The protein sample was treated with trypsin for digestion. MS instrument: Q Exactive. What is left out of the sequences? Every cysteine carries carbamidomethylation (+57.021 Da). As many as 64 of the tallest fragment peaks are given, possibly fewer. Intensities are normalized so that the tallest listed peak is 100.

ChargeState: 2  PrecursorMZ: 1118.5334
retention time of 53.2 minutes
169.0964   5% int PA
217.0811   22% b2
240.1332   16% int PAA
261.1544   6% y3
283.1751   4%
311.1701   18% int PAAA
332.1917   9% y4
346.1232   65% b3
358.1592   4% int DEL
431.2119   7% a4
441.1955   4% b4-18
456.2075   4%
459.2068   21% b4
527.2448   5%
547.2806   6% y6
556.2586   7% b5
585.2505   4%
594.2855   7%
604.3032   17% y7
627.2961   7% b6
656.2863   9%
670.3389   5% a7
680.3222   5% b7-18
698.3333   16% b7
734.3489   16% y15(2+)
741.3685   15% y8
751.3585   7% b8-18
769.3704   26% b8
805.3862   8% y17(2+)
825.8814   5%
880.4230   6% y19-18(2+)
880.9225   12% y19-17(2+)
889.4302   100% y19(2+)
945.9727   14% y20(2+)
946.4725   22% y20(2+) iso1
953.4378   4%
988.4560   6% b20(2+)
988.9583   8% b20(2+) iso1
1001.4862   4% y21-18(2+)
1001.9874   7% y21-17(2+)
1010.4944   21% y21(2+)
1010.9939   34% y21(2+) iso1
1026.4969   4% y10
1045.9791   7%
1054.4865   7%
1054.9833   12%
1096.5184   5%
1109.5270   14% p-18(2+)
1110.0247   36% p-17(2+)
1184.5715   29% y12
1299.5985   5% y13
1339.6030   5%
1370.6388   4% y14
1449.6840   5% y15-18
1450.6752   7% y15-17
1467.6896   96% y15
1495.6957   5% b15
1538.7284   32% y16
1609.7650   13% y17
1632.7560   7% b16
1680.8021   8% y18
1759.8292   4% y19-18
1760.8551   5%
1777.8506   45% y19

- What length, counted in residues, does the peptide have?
  23 residues in total.

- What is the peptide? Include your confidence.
  TDELPAAAPADSAREHGSQAGGK [0.99]

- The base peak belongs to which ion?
  m/z: 889.4302 | Ion: y19(2+) | Description: the last 19 residues (PAAAPADSAREHGSQAGGK), charge 2+